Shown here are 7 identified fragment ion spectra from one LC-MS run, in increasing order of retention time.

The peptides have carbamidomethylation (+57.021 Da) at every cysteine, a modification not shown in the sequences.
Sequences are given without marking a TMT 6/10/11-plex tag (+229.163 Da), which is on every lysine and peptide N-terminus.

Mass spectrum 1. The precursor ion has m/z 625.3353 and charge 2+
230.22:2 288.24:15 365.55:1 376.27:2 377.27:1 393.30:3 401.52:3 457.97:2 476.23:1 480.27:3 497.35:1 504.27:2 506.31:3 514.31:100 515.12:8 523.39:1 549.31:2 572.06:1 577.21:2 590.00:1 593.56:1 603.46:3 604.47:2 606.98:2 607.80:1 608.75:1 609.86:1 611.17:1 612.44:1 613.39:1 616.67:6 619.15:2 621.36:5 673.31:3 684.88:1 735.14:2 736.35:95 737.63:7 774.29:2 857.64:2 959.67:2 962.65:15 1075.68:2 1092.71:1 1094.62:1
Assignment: YIDDPEIR, probability 99%
Modifications: only the fixed ones
Calculated mass: 1248.6553 Da
From protein: Uncharacterized protein (PAPYR_7023, A0ABQ8UE56)
Protein positions: 225-232
Annotation: y2 at 288.24, b1 at 393.30, b2 at 506.31, y4 at 514.31, y4 M+1 at 515.12, b3-H2O at 603.46, b3 at 621.36, b4 at 736.35, b6 at 962.65, b7 at 1075.68

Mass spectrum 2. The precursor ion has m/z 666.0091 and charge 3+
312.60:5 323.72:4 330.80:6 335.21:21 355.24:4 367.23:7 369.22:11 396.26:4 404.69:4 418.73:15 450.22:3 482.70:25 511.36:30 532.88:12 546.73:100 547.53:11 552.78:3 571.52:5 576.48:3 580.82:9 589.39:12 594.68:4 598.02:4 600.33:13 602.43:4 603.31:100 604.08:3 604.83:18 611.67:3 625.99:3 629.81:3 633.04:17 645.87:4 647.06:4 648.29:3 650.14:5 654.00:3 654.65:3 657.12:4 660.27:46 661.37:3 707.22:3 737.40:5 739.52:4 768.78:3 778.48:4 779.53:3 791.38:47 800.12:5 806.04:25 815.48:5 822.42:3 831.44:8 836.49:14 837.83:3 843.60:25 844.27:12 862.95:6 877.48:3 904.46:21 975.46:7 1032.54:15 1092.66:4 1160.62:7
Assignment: HPCLVQGAIMPLDCR, probability 99%
Modifications: only the fixed ones
Calculated mass: 1995.0055 Da
From protein: Glycosyl group 1 family protein (PAPYR_8754, A0ABQ8UA14)
Protein positions: 1509-1523
Annotation: y2 at 335.21, b1 at 367.23, b4^2 at 369.22, b5^2 at 418.73, y3 at 450.22, b6^2 at 482.70, b7^2 at 511.36, b8^2 at 546.73, y10^2 at 580.82, b9^2 at 603.31, b4 at 737.40, y6 at 791.38, y14^2 at 815.48, b13^2 at 831.44, b5 at 836.49, y7 at 904.46, y8 at 975.46, y9 at 1032.54, b8 at 1092.66, y10 at 1160.62

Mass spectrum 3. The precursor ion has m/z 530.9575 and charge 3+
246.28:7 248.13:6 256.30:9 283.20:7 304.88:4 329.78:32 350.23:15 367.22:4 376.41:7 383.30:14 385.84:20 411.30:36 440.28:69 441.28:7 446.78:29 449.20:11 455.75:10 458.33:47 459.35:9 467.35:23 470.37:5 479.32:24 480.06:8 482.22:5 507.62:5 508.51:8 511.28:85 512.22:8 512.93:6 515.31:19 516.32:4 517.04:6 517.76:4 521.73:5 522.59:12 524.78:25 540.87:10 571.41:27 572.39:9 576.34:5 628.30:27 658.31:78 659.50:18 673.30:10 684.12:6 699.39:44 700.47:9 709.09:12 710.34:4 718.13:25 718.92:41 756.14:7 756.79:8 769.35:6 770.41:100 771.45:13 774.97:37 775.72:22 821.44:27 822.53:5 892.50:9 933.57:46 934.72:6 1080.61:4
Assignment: GLDLAAYFAGHAR, probability 99%
Modifications: only the fixed ones
Calculated mass: 1589.8517 Da
From protein: DNA double-strand break repair Rad50 ATPase (PAPYR_5885, A0ABQ8UKV2)
Protein positions: 5829-5841
Annotation: y2 at 246.28, y5^2 at 256.30, y6^2 at 329.78, b5^2 at 350.23, y3 at 383.30, b6^2 at 385.84, y7^2 at 411.30, y4 at 440.28, y4 M+1 at 441.28, y8^2 at 446.78, b7-H2O^2 at 458.33, b7^2 at 467.35, y9^2 at 482.22, y5 at 511.28, y5 M+1 at 512.22, b3 at 515.31, b3 M+1 at 516.32, b8^2 at 540.87, b9^2 at 576.34, b4 at 628.30, y6 at 658.31, y6 M+1 at 659.50, b11^2 at 673.30, b5 at 699.39, b5 M+1 at 700.47, b12^2 at 709.09, b6 at 770.41, b6 M+1 at 771.45, y7 at 821.44, y7 M+1 at 822.53, y8 at 892.50, b7 at 933.57, b7 M+1 at 934.72, b8 at 1080.61

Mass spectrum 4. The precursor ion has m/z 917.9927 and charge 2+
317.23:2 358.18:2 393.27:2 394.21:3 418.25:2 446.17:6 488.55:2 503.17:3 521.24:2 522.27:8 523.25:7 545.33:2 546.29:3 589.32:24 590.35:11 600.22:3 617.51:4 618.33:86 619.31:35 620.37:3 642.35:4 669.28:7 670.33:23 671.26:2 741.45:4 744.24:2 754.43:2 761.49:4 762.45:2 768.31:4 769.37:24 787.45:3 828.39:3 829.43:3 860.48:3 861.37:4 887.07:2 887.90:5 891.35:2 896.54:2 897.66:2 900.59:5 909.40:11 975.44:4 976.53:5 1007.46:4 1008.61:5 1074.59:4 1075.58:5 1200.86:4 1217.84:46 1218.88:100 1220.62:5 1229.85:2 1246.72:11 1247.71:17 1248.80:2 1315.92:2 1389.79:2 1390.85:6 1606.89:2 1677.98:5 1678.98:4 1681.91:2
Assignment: SEGDPLFVGDTISLR, probability 99%
Modifications: only the fixed ones
Calculated mass: 1833.9675 Da
From protein: Inositol 1 (PAPYR_211, A0ABQ8UZI5)
Protein positions: 104-118
Annotation: b1 at 317.23, a2 at 418.25, b2 at 446.17, b3 at 503.17, y5 at 589.32, b4-H2O at 600.22, b4 at 618.33, b4 M+1 at 619.31, y7 at 761.49, y7 M+1 at 762.45, b6 at 828.39, y8 at 860.48, b7 at 975.44, y9 at 1007.46, b8 at 1074.59, y11 at 1217.84, b10 at 1246.72, y13 at 1389.79

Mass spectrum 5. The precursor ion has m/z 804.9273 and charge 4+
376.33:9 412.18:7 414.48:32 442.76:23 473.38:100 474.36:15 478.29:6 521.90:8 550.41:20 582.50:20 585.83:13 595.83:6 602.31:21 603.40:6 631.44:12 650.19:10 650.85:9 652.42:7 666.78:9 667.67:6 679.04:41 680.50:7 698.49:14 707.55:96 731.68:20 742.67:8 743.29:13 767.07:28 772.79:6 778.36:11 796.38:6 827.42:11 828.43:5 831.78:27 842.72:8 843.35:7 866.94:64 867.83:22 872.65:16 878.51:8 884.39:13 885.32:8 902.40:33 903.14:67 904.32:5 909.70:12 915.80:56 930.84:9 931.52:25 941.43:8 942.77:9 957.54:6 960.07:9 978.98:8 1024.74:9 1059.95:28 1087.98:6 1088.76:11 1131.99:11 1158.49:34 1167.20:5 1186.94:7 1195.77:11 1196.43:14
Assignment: ALPAPPTLAEAAEAEAAGGEAGSAGPGAEPK, probability 99%
Modifications: only the fixed ones
Calculated mass: 3215.6716 Da
From protein: Linear gramicidin synthase subunit C (PAPYR_2616, A0ABQ8UQN4)
Protein positions: 1249-1279
Annotation: y1 at 376.33, b2 or y6^2 at 414.48, y7^2 at 442.76, y2 at 473.38, y2 M+1 at 474.36, y8^2 at 478.29, y9^2 at 521.90, y10^2 at 550.41, b4 at 582.50, y11^2 at 585.83, y3 at 602.31, y3 M+1 at 603.40, y13^2 at 679.04, y14^2 at 707.55, y15^2 at 743.29, y16^2 at 778.36, y6 at 827.42, y6 M+1 at 828.43, b15^2 at 831.78, b16^2 at 866.94, y18^2 at 878.51, y7 at 884.39, y7 M+1 at 885.32, b17^2 at 902.40, b21^2 at 1059.95, b22^2 at 1087.98, b23^2 at 1131.99, b24^2 at 1167.20, b25^2 at 1195.77

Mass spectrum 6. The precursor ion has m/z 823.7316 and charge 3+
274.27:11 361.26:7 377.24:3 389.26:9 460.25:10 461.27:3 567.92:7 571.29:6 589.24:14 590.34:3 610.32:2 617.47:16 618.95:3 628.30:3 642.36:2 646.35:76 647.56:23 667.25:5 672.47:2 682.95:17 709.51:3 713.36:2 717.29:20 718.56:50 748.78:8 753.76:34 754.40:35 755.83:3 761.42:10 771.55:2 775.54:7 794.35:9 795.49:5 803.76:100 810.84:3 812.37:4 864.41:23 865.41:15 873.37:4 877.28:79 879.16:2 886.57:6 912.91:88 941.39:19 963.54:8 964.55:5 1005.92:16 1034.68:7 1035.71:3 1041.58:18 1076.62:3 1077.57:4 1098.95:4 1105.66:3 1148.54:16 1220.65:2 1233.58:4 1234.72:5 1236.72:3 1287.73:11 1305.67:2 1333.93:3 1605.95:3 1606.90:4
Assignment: LM[+15.9949]GSCPGEGVMAAVFAGEADVR, probability 99%
Modifications: oxidation on M2
Calculated mass: 2468.1701 Da
From protein: Narbonolide/10-deoxymethynolide synthase PikA1 (PAPYR_8948, A0ABQ8U9J5)
Annotation: y2 at 274.27, y3 at 389.26, y4 at 460.25, y4 M+1 at 461.27, y5-H2O at 571.29, y5 at 589.24, y5 M+1 at 590.34, b10^2 at 617.47, y12^2 at 618.95, y6-H2O at 628.30, y6 at 646.35, b11^2 at 682.95, b12-H2O^2 at 709.51, y7 at 717.29, b12^2 at 718.56, b13^2 at 753.76, y15^2 at 761.42, b5 at 794.35, b5 M+1 at 795.49, b14^2 at 803.76, y8 at 864.41, y8 M+1 at 865.41, b6-H2O at 873.37, b15^2 at 877.28, b16^2 at 912.91, b17^2 at 941.39, y9 at 963.54, y9 M+1 at 964.55, b18^2 at 1005.92, b8 at 1077.57, y11 at 1105.66, b10 at 1233.58, y12 at 1236.72

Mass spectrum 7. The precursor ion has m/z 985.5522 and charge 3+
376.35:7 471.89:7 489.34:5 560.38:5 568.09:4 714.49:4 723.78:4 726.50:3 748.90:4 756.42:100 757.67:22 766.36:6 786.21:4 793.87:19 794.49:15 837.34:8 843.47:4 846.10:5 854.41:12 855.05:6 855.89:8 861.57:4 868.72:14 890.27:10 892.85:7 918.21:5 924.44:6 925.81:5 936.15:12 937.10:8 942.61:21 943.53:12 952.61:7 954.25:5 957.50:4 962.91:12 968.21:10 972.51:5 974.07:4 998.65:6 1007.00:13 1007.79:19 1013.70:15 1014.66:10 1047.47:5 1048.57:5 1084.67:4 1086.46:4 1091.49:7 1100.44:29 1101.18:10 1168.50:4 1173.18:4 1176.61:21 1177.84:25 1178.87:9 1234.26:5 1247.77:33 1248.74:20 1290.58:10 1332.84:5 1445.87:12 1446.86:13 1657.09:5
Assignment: ATIAQEGFEAPTPIQSAAWPVALK, probability 99%
Modifications: only the fixed ones
Calculated mass: 2953.6319 Da
From protein: RNA helicase (PAPYR_6959, A0ABQ8UH38)
Protein positions: 407-430
Annotation: y1 at 376.35, y6^2 at 471.89, y2 at 489.34, y3 at 560.38, b5 at 714.49, y5 at 756.42, b6 at 843.47, y14^2 at 854.41, y15^2 at 890.27, b16^2 at 936.15, y6 at 942.61, y6 M+1 at 943.53, b18^2 at 1007.00, y7 at 1013.70, y7 M+1 at 1014.66, y8 at 1084.67, b19^2 at 1100.44, b9 at 1176.61, b10 at 1247.77, b10 M+1 at 1248.74, b23^2 at 1290.58, b12 at 1445.87, b12 M+1 at 1446.86

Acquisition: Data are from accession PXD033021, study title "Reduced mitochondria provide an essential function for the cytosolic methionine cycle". The sample analysed here came from Paratrimastix pyriformis. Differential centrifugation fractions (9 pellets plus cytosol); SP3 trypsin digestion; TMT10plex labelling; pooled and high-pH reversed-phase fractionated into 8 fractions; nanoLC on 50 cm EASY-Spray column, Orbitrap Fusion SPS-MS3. enzyme=trypsin. Mass spectrometer: Orbitrap Fusion. Fragmentation method: CID. The fragment scans are low resolution (about ±0.5 m/z).